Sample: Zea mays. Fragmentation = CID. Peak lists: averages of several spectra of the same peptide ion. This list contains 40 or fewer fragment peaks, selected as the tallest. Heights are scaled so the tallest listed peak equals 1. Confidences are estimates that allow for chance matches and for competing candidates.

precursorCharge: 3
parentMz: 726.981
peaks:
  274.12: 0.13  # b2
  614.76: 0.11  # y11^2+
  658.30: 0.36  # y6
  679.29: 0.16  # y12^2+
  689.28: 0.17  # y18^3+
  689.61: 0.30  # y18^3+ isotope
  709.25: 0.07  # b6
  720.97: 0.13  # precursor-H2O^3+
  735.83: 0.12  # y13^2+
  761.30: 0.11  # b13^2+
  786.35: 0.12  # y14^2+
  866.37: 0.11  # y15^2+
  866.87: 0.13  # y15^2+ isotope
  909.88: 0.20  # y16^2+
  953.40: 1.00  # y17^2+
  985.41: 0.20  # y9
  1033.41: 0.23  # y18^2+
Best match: LC(cam)SSC(cam)TIEDKPDDPDAEAR
Confidence: 0.99
Elemental formula: C86H139N25O37S2 | Monoisotopic mass: 2177.9205 Da | Intensity explained: 100%